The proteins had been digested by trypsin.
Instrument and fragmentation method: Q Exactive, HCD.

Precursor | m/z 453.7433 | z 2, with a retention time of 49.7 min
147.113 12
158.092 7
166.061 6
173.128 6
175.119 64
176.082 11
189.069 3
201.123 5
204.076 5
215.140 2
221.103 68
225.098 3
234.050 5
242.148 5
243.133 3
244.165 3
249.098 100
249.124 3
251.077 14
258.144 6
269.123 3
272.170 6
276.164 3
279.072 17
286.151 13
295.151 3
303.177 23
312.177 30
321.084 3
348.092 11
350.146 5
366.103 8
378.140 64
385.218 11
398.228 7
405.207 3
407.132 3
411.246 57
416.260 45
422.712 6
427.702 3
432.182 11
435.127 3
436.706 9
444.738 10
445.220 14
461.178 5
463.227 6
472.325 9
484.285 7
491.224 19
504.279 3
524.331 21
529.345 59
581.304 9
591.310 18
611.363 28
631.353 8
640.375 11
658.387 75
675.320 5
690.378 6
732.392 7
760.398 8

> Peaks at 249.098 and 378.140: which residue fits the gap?
The distance between the peaks is 129.042, which fits the residue mass of glutamate (E), 129.043.

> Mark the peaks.
158.092 (y1-NH3+) | 175.119 (y1+) | 215.140 (internal EL-CO) | 221.103 (a2+) | 242.148 (internal LQ) | 243.133 (internal EL) | 249.098 (b2+) | 286.151 (y2-NH3+) | 303.177 (y2+) | 350.146 (a3+) | 378.140 (b3+) | 398.228 (y6++) | 416.260 (y3+) | 444.738 (precursor-H2O++) | 463.227 (a4+) | 491.224 (b4+) | 529.345 (y4+) | 640.375 (y5-H2O+) | 658.387 (y5+)

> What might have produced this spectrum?
- [-17.0265]-QHELLQR: confident

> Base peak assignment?
What appears at m/z 249.098 is b2+, namely the first 2 residues (QH), charge 1+.

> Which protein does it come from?
ATP-dependent DNA helicase Q1 (Recql, Q6AYJ1), residues 32 to 38.

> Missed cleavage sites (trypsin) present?
The peptide contains none.